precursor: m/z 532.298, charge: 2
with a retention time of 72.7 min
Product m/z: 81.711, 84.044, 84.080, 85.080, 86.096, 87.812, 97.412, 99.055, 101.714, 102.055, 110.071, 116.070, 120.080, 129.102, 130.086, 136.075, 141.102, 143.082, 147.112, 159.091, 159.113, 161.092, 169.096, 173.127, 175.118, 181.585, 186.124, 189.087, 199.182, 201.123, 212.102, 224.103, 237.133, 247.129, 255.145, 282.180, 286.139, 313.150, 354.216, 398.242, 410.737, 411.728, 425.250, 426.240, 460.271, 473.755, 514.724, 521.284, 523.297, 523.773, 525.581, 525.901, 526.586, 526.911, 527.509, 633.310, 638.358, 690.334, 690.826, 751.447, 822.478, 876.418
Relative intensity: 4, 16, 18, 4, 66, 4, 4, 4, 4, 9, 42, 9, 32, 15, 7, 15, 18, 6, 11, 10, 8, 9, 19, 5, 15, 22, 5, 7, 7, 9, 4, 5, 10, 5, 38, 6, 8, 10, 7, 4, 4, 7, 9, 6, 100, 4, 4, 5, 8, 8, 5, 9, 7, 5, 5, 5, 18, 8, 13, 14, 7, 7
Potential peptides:
1. GSPAINVAVHV | almost certain
PTMs: none; Elemental formula: C47H78N14O14; Theoretical neutral mass: 1062.5822 Da; Cleavages seen: 8 of 10; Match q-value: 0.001; Protein's organism: Homo sapiens; Peptide ends: one end was not made by the enzyme; Residues whose order the peaks leave open: G1-S2, N6-V7
Interpreted peaks: 460.271: y9^2 | 86.096: imm(L/I) | 110.071: imm(H) | 255.145: y2 | 169.096: int(PA) | 638.358: y6 | 141.102: int(PA-CO) | 751.447: y7 | 313.150: b4 | 237.133: y2-H2O | 425.250: y4 | 523.297: prec-H2O^2 | 354.216: y3 | 822.478: y8 | 426.240: b5 | 282.180: int(PAI) | 224.103: b3-H2O | 473.755: b10^2 | 398.242: a5

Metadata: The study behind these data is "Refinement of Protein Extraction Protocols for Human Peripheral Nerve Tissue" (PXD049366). The sample originates from Homo sapiens. Conditions of this sample: material: sural nerve tissue, fresh frozen; extract: RIPA buffer then 8 M urea, Bullet Blender; dose: 10000 µg tissue. Enzyme used for proteolysis: trypsin. Instrument: Orbitrap Eclipse; fragmentation: HCD.